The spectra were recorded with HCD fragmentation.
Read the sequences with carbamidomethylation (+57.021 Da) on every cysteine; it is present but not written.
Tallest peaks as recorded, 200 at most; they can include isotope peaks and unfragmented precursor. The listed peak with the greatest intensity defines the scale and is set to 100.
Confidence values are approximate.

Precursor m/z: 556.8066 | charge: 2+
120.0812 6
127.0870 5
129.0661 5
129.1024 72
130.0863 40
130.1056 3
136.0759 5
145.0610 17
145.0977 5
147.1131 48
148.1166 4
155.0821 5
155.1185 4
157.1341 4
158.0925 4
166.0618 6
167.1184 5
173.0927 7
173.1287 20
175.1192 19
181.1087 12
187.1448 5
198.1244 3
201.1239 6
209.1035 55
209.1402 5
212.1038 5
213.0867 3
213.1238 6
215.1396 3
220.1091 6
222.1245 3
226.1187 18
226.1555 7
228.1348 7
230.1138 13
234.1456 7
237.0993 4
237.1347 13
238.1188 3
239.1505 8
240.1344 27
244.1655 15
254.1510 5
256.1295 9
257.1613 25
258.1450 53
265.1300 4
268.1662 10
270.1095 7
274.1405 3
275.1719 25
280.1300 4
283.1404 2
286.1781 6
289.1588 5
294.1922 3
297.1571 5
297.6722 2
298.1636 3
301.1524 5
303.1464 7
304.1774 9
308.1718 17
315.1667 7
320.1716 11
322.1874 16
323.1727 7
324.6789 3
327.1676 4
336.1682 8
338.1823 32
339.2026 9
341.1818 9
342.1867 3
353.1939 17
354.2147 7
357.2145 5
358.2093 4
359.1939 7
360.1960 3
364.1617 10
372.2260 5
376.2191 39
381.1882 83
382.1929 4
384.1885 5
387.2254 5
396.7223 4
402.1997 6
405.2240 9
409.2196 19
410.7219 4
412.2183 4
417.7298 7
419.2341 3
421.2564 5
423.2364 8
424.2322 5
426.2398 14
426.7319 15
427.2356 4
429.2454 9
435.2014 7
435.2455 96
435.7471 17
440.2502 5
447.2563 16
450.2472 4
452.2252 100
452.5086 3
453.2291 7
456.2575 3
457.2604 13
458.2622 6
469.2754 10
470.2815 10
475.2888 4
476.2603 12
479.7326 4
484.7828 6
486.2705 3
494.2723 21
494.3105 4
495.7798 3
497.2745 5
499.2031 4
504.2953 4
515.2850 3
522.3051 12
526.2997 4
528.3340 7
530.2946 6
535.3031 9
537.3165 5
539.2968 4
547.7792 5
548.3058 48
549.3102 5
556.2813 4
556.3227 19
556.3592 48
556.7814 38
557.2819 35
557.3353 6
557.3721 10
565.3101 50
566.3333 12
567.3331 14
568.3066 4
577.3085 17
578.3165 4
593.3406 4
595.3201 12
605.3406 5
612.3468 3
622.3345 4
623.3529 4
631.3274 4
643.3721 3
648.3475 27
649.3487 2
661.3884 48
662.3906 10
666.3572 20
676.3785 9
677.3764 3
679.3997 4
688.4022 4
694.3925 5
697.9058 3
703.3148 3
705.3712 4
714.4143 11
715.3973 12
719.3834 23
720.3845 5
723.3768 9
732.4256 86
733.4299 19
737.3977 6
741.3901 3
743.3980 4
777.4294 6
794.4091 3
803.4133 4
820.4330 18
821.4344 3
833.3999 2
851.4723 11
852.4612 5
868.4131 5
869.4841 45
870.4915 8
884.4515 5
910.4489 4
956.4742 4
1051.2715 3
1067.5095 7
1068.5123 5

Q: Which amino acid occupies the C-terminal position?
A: Lysine (K).

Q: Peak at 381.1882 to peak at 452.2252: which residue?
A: Taking the difference yields 71.0370, in agreement with alanine (A), residue mass 71.0371.

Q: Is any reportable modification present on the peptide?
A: Yes, it carries carbamylation on the N-terminus.

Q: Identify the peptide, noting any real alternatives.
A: [+43.0058]-TVHAITATQK, probability 0.99

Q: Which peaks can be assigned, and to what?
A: 129.1024 [y1-H2O], 130.0863 [y1-NH3], 130.1056 [y1-H2O isotope], 145.0610 [b1], 145.0977 [TA-CO internal], 147.1131 [y1], 148.1166 [y1 isotope], 155.0821 [TA-H2O internal], 173.0927 [TA internal], 181.1087 [HA-CO internal], 187.1448 [IT-CO internal], 209.1035 [HA internal], 209.1402 [VH-CO internal], 212.1038 [TQ-H2O internal], 215.1396 [IT internal], 226.1187 [b2-H2O], 230.1138 [TQ internal], 237.1347 [VH internal], 256.1295 [TAT-H2O internal], 257.1613 [y2-H2O], 258.1450 [y2-NH3], 268.1662 [AIT-H2O internal], 274.1405 [TAT internal], 275.1719 [y2], 283.1404 [ATQ-H2O internal], 286.1781 [AIT internal], 301.1524 [ATQ internal], 308.1718 [VHA internal], 322.1874 [HAI internal], 324.6789 [b6-H2O++], 353.1939 [a3], 357.2145 [AITA internal], 358.2093 [y3-H2O], 359.1939 [y3-NH3], 360.1960 [y3-NH3 isotope], 376.2191 [y3], 381.1882 [b3], 382.1929 [b3 isotope], 387.2254 [ITAT internal], 402.1997 [TATQ internal], 410.7219 [b8-H2O++], 421.2564 [VHAI internal], 423.2364 [HAIT internal], 424.2322 [a4], 426.2398 [y8-H2O++], 426.7319 [y8-NH3++], 427.2356 [y8-NH3++ isotope], 429.2454 [y4-H2O], 435.2455 [y8++], 435.7471 [y8++ isotope], 447.2563 [y4], 452.2252 [b4], 453.2291 [b4 isotope], 484.7828 [y9++], 530.2946 [y5-H2O], 537.3165 [a5], 548.3058 [y5], 549.3102 [y5 isotope], 565.3101 [b5], 643.3721 [y6-H2O], 648.3475 [b6-H2O], 649.3487 [b6-H2O isotope], 661.3884 [y6], 662.3906 [y6 isotope], 666.3572 [b6], 714.4143 [y7-H2O], 715.3973 [y7-NH3], 719.3834 [b7-H2O], 720.3845 [b7-H2O isotope], 732.4256 [y7], 733.4299 [y7 isotope], 737.3977 [b7], 820.4330 [b8-H2O], 821.4344 [b8-H2O isotope], 851.4723 [y8-H2O], 852.4612 [y8-NH3], 869.4841 [y8], 870.4915 [y8 isotope]

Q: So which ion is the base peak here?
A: Assignment for m/z 452.2252: b4, i.e. the first 4 residues (TVHA), charge 1+.